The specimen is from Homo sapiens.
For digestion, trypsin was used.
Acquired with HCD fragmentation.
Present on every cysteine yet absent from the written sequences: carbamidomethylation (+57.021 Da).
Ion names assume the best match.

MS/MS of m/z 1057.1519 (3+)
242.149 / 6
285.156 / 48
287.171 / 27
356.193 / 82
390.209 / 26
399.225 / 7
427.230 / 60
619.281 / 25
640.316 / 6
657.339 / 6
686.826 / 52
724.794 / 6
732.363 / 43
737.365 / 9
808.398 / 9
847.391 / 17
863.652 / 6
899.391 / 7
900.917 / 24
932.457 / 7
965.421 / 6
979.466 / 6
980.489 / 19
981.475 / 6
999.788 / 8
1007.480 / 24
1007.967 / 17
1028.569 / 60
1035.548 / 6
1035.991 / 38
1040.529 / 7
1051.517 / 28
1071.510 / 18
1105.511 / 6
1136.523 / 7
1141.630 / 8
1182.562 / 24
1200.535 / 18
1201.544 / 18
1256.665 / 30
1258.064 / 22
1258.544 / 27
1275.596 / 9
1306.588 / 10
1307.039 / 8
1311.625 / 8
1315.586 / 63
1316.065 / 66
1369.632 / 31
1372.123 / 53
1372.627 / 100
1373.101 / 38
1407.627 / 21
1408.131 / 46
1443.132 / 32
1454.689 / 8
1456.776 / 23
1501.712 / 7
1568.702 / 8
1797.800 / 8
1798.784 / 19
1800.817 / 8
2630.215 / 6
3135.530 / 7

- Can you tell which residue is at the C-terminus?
  Arginine (R).

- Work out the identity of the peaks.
  285.156 [b2], 356.193 [b3], 390.209 [y4], 399.225 [int(LDLG)], 427.230 [b4], 619.281 [y7], 686.826 [y15^2+], 732.363 [y8], 847.391 [y9], 899.391 [b17^2+], 900.917 [y19^2+], 1007.480 [y21^2+], 1035.991 [y22^2+], 1071.510 [y23^2+], 1105.511 [b22^2+], 1200.535 [y25^2+], 1201.544 [y13-17], 1258.064 [y26^2+], 1258.544 [y14-17], 1275.596 [y14], 1306.588 [y27-18^2+], 1307.039 [y27-17^2+], 1315.586 [y27^2+], 1369.632 [b13], 1372.123 [y28^2+], 1372.627 [y15], 1407.627 [y29^2+], 1408.131 [y29^2+ M+1], 1443.132 [y30^2+], 1501.712 [y16], 1797.800 [b17], 1800.817 [y19]

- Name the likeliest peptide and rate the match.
  (+43.01)-LQAALDDEEAGGRPAMEPGNGSLDLGGDSAGR
Estimated probability: 0.99

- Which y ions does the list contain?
  y4, y7, y8, y9, y14, y15, y16, y19, y21, y22, y23, y25, y26, y27, y28, y29 and y30.